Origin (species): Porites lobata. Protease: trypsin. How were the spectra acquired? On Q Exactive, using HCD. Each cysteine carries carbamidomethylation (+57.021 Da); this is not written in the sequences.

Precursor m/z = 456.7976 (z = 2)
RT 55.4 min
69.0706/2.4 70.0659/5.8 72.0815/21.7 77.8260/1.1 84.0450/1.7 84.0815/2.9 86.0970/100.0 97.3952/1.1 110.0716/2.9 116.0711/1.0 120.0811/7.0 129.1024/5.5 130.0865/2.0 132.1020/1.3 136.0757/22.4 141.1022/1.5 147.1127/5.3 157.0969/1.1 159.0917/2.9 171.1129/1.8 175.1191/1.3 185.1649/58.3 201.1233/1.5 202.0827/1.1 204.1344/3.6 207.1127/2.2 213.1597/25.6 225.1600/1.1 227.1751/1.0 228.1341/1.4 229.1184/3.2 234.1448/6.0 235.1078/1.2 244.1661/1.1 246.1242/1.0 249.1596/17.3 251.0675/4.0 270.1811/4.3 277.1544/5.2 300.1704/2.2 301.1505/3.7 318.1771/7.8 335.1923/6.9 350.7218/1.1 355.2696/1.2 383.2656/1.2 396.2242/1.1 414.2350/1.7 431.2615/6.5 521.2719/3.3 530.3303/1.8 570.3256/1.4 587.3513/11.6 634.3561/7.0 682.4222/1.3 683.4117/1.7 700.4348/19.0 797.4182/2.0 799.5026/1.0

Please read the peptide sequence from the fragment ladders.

Given a precursor m/z of 456.7976 and a charge of 2+, the neutral mass equals 911.581 Da.

y ladder as read from the C-terminus, with water plus a proton (19.018) as the base:
y1 147.1127: +128.0949 = K
y2 204.1344: +57.0217 = G
y3 318.1771: +114.0427 = N
y4 431.2615: +113.0844 = L/I
y5 530.3303: +99.0688 = V
y6 587.3513: +57.0210 = G
y7 700.4348: +113.0835 = L/I
y8 799.5026: +99.0678 = V
MH+ exceeds the last y ion by 113.09, corresponding to L/I

The b ladder begins at 1.007 (a proton) and is read from the N-terminus:
b2 213.1597: +212.1524 = perhaps L/I + V (order unknown)
b4 383.2656: +170.1059 = perhaps A + V, or G + L/I (order unknown)

Record: peptide LVLGVLNGK, matched; mass 911.580 Da, calculated. The mass differences alone cannot distinguish L from I.

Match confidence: confident, 99%
Fragment matches:
| m/z | ion |
|---|---|
| 72.08 | imm. V |
| 84.08 | imm. K-NH3 |
| 86.10 | imm. L/I |
| 129.10 | y1-H2O |
| 130.09 | y1-NH3 |
| 147.11 | y1 |
| 157.10 | int(GV) |
| 171.11 | int(LG) |
| 185.16 | a2 |
| 204.13 | y2 |
| 213.16 | b2 |
| 228.13 | int(LN) |
| 270.18 | int(VLG) |
| 301.15 | y3-NH3 |
| 318.18 | y3 |
| 350.72 | y7(2+) |
| 355.27 | a4 |
| 383.27 | b4 |
| 414.24 | y4-NH3 |
| 431.26 | y4 |
| 530.33 | y5 |
| 570.33 | y6-NH3 |
| 587.35 | y6 |
| 683.41 | y7-NH3 |
| 700.43 | y7 |
| 799.50 | y8 |